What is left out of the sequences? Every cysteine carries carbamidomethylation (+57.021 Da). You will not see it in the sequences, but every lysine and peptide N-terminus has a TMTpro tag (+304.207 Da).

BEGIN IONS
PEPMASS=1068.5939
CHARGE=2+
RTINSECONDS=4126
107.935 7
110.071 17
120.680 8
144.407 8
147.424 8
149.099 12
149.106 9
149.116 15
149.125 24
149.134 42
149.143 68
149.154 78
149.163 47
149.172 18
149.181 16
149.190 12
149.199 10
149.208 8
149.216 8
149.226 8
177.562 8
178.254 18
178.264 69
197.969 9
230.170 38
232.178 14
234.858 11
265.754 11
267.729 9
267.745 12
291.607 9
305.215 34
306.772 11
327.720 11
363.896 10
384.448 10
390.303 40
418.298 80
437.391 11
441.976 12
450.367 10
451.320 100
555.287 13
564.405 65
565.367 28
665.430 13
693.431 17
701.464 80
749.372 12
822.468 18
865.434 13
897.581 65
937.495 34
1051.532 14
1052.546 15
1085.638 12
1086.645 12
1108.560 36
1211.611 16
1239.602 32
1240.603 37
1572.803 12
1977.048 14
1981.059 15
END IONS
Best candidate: LFQEDNGMPVHLK (prob. 0.99)
Modifications: only the fixed ones
Error: +1.8 ppm
Explained intensity: 49%
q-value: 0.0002
Source protein: Cytochrome c oxidase subunit 7A2, mitochondrial (Cox7a2, P48771)
Location: 34-46
Taxon: Mus musculus
Residues whose order the peaks leave open: P9-V10
Assigned peaks: imm H at 110.07, whole tag at 305.22, a1 at 390.30, b1 at 418.30, y1 at 451.32, y2 at 564.41, b2 at 565.37, a3 at 665.43, b3 at 693.43, y3 at 701.46, b4 at 822.47, y5 at 897.58, b5 at 937.50, b6 at 1051.53, y7 at 1085.64, y7 isotope at 1086.65, b7 at 1108.56, a8 at 1211.61, b8 at 1239.60, b8 isotope at 1240.60

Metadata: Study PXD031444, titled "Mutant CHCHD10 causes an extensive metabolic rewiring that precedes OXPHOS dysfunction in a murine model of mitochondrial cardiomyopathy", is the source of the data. Sample origin: Mus musculus. Sample conditions: material: heart. Protease used: trypsin. Which instrument and fragmentation? Orbitrap Fusion Lumos and HCD.